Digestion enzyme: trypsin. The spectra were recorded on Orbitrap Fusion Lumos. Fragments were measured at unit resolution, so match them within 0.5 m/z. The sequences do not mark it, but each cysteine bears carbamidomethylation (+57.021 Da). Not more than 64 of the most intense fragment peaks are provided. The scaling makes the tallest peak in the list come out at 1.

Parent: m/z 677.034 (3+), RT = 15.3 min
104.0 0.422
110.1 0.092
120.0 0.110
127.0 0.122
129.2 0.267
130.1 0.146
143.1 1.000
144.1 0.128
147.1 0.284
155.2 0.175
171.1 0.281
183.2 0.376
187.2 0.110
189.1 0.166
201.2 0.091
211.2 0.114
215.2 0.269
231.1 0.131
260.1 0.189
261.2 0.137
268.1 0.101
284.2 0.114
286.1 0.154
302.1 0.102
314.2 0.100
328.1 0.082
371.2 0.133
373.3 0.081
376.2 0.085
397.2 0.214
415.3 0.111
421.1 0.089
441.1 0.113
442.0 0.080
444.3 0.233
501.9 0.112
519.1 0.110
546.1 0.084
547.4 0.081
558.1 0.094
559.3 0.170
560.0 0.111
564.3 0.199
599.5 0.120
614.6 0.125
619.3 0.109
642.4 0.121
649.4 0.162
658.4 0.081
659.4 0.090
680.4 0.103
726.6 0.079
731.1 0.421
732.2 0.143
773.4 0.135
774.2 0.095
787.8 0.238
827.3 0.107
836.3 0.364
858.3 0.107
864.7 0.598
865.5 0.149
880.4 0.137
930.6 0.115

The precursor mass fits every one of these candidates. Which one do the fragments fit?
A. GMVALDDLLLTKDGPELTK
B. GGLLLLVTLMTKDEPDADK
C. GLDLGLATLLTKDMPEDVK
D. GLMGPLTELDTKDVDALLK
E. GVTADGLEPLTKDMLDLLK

Selected: D, GLMGPLTELDTKDVDALLK.

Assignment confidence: 99%
Annotated peaks: immonium M at 104.0, a2 at 143.1, y1 at 147.1, b2 at 171.1, y2 at 260.1, b3 at 302.1, y3 at 373.3, y4 at 444.3, y9^2 at 501.9, y5 at 559.3, y6 at 658.4, y12^2 at 680.4, y13^2 at 731.1, y7 at 773.4, y15^2 at 836.3, y16^2 at 864.7